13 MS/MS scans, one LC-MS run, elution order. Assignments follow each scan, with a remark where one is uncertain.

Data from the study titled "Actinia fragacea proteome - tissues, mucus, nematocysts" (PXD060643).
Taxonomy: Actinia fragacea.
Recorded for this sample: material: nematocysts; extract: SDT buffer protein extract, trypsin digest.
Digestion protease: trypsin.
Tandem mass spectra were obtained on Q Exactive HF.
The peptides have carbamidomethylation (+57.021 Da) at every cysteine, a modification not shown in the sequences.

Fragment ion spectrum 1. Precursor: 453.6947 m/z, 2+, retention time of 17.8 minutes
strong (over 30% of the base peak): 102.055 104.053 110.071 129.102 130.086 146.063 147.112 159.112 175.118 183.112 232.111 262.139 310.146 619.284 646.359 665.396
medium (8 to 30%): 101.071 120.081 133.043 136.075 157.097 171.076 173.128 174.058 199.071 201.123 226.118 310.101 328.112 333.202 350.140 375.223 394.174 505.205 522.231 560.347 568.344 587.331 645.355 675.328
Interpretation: [+42.0106]-MNPQCSK
Probability correct: 99%
Ion assignments:
- imm(Q), 101.07
- imm(M), 104.05
- y1-H2O, 129.10
- y1-NH3, 130.09
- imm(C(cam)), 133.04
- a1, 146.06
- y1, 147.11
- b1, 174.06
- y5 2+, 310.15
- y3, 394.17
- y4-NH3, 505.21
- y4, 522.23
- y5, 619.28

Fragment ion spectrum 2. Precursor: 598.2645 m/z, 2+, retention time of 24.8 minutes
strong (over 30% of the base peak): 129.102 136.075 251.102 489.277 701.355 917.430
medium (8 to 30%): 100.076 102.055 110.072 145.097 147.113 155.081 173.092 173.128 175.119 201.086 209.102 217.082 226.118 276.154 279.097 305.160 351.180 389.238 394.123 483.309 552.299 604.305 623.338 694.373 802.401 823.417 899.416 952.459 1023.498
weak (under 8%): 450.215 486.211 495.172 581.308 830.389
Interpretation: DYDTPDGTGVR
Probability correct: 99%
Ion assignments:
- imm(Y), 136.08
- y1, 175.12
- int(DT), 217.08
- a2, 251.10
- b2, 279.10
- y7 2+, 351.18
- b3, 394.12
- y9-H2O 2+, 450.22
- y5, 489.28
- b4, 495.17
- y6, 604.31
- y7, 701.36
- y8, 802.40
- y9-H2O, 899.42
- y9, 917.43

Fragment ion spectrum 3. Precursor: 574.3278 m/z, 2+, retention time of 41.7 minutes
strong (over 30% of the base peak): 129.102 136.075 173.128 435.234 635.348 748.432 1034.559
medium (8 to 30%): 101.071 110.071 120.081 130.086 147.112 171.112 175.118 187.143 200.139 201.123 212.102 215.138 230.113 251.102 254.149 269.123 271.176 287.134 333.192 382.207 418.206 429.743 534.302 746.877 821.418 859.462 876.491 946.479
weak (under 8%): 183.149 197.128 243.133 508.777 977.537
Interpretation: IGTQLTVPYR
Probability correct: 99%
Ion assignments:
- imm(Q), 101.07
- imm(Y), 136.08
- b2, 171.11
- int(TV-CO), 173.13
- y1, 175.12
- int(LT-CO), 187.14
- int(VP), 197.13
- int(TV), 201.12
- int(TQ-H2O), 212.10
- int(LT), 215.14
- int(TQ), 230.11
- b3-H2O, 254.15
- int(GTQ-H2O), 269.12
- int(GTQ), 287.13
- b4-H2O, 382.21
- y3-NH3, 418.21
- y7-H2O 2+, 429.74
- y3, 435.23
- y9-H2O 2+, 508.78
- y4, 534.30
- y5, 635.35
- y6, 748.43
- y7-NH3, 859.46
- y7, 876.49
- y8, 977.54
- y9, 1034.56

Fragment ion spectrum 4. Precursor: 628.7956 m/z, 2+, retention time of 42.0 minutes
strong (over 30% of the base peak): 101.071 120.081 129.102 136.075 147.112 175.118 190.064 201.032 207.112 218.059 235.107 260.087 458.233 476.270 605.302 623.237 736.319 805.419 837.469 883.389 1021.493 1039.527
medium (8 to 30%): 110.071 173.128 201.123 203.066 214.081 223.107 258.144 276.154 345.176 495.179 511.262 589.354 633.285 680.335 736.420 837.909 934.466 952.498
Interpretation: GCSDTFISIEK
Probability correct: 99%
Ion assignments:
- imm(F), 120.08
- y1-H2O, 129.10
- y1, 147.11
- a2, 190.06
- b2, 218.06
- y2-H2O, 258.14
- y2, 276.15
- y4, 476.27
- y9-H2O 2+, 511.26
- y5, 589.35
- y6, 736.42
- y7, 837.47
- y8, 952.50
- y9, 1039.53
Further peaks fit a co-eluting peptide: SDGLFLQCCR (2+), giving y1 175.12, b2 203.07, b3 260.09, y3 495.18, y4 623.24, y5 736.32, y6 883.39

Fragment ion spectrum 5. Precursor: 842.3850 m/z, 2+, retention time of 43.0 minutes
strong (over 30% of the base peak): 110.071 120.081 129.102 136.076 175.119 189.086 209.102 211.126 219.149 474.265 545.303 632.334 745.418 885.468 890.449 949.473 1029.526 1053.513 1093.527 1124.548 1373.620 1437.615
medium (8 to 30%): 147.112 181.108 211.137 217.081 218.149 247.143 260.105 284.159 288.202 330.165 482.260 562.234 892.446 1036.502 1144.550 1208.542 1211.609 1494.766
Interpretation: VFDNDGSGM[+15.9949]ISAGELR
Probability correct: 99%
Ion assignments:
- imm(F), 120.08
- y1, 175.12
- a2, 219.15
- b2, 247.14
- y2, 288.20
- y4, 474.27
- y5, 545.30
- y6, 632.33
- y7, 745.42
- y8, 892.45
- y9, 949.47
- y11-CH4SO, 1029.53
- y10, 1036.50
- y11, 1093.53
- y12-CH4SO, 1144.55
- y12, 1208.54
- y14-CH4SO, 1373.62
- y14, 1437.62

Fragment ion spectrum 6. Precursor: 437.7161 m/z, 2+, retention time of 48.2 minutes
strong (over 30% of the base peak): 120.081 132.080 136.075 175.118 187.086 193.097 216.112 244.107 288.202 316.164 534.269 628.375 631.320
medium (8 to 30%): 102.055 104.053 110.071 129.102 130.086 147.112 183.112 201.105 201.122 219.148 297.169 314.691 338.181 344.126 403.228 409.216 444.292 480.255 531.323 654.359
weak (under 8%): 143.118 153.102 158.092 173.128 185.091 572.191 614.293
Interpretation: none found

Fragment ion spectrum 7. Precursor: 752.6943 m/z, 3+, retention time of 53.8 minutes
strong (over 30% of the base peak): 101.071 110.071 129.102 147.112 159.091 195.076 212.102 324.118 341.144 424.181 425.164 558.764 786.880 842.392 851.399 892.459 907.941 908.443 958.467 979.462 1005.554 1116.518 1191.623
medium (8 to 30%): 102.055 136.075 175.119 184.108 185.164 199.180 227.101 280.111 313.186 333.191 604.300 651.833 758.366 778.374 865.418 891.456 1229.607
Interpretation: NPETLEGSAGAIHNLTACSWK
Probability correct: 99%
Ion assignments:
- imm(E), 102.06
- imm(H), 110.07
- y1-H2O, 129.10
- y1, 147.11
- imm(W), 159.09
- a2, 184.11
- b2-NH3, 195.08
- b2, 212.10
- int(PE), 227.10
- int(AGAI), 313.19
- b3-NH3, 324.12
- y2, 333.19
- b3, 341.14
- b4-H2O, 424.18
- b4-NH3, 425.16
- y9 2+, 558.76
- y14 2+, 758.37
- y15-NH3 2+, 778.37
- y15 2+, 786.88
- y16-H2O 2+, 842.39
- y16 2+, 851.40
- y7, 865.42
- y17 2+, 907.94
- y17 2+ 13C, 908.44
- y18 2+, 958.47
- y8, 979.46
- y9, 1116.52
- y10, 1229.61

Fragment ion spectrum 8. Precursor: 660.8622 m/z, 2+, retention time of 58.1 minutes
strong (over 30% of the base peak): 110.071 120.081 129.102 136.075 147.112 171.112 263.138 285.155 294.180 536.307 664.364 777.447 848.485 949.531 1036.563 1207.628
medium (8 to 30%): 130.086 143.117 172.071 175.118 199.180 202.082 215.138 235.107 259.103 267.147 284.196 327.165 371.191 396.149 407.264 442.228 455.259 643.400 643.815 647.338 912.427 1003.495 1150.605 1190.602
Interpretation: GLNLSTAQELFK
Probability correct: 98%
Ion assignments:
- imm(F), 120.08
- y1-H2O, 129.10
- y1-NH3, 130.09
- a2, 143.12
- y1, 147.11
- b2, 171.11
- b3-H2O, 267.15
- b3, 285.16
- y2, 294.18
- int(QEL), 371.19
- y3, 407.26
- int(AQEL), 442.23
- y4, 536.31
- y5-NH3, 647.34
- y5, 664.36
- y9, 1036.56
- y10, 1150.61

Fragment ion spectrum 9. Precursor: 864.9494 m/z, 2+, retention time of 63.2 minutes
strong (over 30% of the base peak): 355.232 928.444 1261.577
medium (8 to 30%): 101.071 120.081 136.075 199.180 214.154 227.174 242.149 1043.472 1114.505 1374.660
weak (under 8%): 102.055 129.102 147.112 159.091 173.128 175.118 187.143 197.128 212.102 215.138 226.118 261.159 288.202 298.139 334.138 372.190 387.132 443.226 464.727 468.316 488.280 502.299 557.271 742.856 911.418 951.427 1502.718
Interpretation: LIQIFADPNNDAELR
Probability correct: 99%
Ion assignments:
- imm(Q), 101.07
- imm(E), 102.06
- imm(F), 120.08
- y1, 175.12
- a2, 199.18
- int(PN), 212.10
- int(IQ-CO), 214.15
- b2, 227.17
- int(IQ), 242.15
- int(IF), 261.16
- y2, 288.20
- int(FAD), 334.14
- b3, 355.23
- y8 2+, 464.73
- b4, 468.32
- y4, 488.28
- int(IQIF), 502.30
- y13-H2O 2+, 742.86
- y8-NH3, 911.42
- y8, 928.44
- y9, 1043.47
- y10, 1114.51
- y11, 1261.58
- y12, 1374.66
- y13, 1502.72

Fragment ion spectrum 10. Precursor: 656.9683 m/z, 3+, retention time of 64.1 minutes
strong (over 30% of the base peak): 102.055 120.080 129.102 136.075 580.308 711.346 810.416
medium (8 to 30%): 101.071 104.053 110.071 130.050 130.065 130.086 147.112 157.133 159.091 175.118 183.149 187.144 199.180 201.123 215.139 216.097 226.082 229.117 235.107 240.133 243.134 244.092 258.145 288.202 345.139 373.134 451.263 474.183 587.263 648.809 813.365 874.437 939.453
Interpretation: TNEELAENEEVMEYLR
Probability correct: 99%
Ion assignments:
- imm(E), 102.06
- imm(M), 104.05
- imm(Y), 136.08
- y1, 175.12
- int(EV-CO), 201.12
- int(EL-CO), 215.14
- b2, 216.10
- int(NE-H2O), 226.08
- int(EV), 229.12
- int(EL), 243.13
- int(NE), 244.09
- y2, 288.20
- b3, 345.14
- int(NEE), 373.13
- y3, 451.26
- b4, 474.18
- y4, 580.31
- b5, 587.26
- y5, 711.35
- y6, 810.42
- y7, 939.45

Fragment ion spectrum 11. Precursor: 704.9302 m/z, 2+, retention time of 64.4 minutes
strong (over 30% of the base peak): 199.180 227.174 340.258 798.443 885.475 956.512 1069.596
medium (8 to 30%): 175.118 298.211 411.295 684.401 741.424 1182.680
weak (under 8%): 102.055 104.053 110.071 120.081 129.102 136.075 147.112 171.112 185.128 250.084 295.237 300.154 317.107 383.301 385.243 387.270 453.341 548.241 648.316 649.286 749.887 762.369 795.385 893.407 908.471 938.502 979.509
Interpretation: LIILASGGPAELVR
Probability correct: 99%
Ion assignments:
- imm(E), 102.06
- y1, 175.12
- int(LA), 185.13
- a2, 199.18
- b2, 227.17
- int(ILA), 298.21
- b3, 340.26
- int(ILAS), 385.24
- y3, 387.27
- int(IILA), 411.30
- b4, 453.34
- y6, 684.40
- y7, 741.42
- y8, 798.44
- y9, 885.48
- y10-H2O, 938.50
- y10, 956.51
- y11, 1069.60
- y12, 1182.68

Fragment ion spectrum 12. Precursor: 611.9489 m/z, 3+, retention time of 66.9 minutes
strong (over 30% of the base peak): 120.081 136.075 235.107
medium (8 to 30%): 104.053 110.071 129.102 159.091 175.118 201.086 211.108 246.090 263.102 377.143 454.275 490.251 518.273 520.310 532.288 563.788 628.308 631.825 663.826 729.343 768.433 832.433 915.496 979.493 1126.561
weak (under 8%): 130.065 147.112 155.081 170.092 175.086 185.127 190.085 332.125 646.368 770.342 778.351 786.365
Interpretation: DFNMAEFFGEKPVM[+15.9949]R
Probability correct: 99%
Ion assignments:
- imm(M), 104.05
- imm(F), 120.08
- y1, 175.12
- int(AE), 201.09
- a2, 235.11
- int(NM), 246.09
- b2, 263.10
- int(MAE), 332.13
- b3, 377.14
- y4-CH4SO, 454.28
- y8 2+, 490.25
- y4, 518.27
- y9 2+, 563.79
- y10 2+, 628.31
- y11-CH4SO 2+, 631.83
- y5, 646.37
- y11 2+, 663.83
- y12 2+, 729.34
- y7-CH4SO, 768.43
- y13 2+, 786.37
- y7, 832.43
- y8-CH4SO, 915.50
- y8, 979.49
- y9, 1126.56

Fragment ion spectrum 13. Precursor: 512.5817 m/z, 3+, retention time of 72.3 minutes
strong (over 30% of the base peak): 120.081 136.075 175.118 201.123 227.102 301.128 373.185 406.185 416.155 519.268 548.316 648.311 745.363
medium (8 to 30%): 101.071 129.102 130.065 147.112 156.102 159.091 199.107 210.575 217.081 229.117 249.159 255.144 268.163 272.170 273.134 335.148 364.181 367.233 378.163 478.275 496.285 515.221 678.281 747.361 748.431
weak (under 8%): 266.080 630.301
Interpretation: NWDVYLPELACR
Probability correct: 99%
Ion assignments:
- imm(Y), 136.08
- imm(W), 159.09
- y1, 175.12
- int(PE-CO), 199.11
- int(PE), 227.10
- a2, 273.13
- b2, 301.13
- y2, 335.15
- y6-H2O 2+, 364.18
- y6 2+, 373.19
- int(DVY), 378.16
- y3, 406.19
- b3, 416.16
- b4, 515.22
- y4, 519.27
- y5-H2O, 630.30
- y5, 648.31
- b5, 678.28
- y6, 745.36